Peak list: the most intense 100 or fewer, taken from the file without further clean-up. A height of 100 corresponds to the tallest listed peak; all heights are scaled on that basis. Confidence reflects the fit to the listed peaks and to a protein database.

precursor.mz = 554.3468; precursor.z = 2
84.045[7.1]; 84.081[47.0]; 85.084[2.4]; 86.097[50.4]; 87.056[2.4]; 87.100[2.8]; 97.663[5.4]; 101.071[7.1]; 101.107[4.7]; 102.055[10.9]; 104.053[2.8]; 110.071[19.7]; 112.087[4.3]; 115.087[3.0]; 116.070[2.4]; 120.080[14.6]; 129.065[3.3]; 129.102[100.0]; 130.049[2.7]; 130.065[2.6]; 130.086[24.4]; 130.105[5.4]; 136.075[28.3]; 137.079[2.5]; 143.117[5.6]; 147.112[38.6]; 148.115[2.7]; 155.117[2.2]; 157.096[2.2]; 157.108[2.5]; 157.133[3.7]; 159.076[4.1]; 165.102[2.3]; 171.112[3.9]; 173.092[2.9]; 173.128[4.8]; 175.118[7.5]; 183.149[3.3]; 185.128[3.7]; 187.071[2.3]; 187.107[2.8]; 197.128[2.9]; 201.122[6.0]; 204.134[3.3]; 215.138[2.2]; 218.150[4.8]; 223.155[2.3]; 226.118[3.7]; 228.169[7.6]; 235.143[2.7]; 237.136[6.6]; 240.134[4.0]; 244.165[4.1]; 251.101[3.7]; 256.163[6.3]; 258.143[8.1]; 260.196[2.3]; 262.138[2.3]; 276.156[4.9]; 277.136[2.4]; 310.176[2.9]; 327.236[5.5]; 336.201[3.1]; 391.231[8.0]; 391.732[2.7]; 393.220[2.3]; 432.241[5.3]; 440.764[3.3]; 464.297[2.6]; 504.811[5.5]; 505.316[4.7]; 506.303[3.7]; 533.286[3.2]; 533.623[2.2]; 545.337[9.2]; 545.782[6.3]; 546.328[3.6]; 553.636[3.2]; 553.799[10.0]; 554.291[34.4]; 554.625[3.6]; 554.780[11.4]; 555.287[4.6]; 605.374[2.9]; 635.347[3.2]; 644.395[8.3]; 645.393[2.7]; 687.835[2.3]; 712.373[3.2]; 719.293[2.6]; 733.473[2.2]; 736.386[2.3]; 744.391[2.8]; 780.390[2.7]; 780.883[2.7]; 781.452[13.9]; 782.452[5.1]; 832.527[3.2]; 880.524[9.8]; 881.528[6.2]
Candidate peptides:
1. VKVHVLGVEK - 99%
Formula: C51H90N14O13
Precursor mass error: -1.9 ppm
Matched intensity: 58%
Cleavages seen: 9 of 9
Neutral mass: 1106.679 Da
Marked peaks: 84.045 immonium E-H2O, 84.081 immonium K-NH3, 85.084 immonium K-NH3 isotope, 86.097 immonium L/I, 87.100 immonium L/I isotope, 101.107 immonium K, 102.055 immonium E, 110.071 immonium H, 129.102 y1-H2O, 130.086 y1-NH3, 147.112 y1, 148.115 y1 isotope, 228.169 b2, 258.143 y2-H2O, 276.156 y2, 327.236 b3, 336.201 int VHV, 391.231 y7++, 391.732 y7++ isotope, 432.241 y4, 440.764 y8++, 464.297 b4, 504.811 y9++, 505.316 y9++ isotope, 545.337 y5, 546.328 b5-NH3, 644.395 y6, 645.393 y6 isotope, 733.473 b7, 781.452 y7, 782.452 y7 isotope, 832.527 b8, 880.524 y8, 881.528 y8 isotope

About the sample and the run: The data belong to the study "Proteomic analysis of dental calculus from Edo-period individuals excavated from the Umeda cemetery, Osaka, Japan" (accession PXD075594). Conditions of this sample: organism: Homo sapiens; material: dental calculus (archaeological). Proteins were subjected to digestion with trypsin. Instrument: Q Exactive Plus, HCD.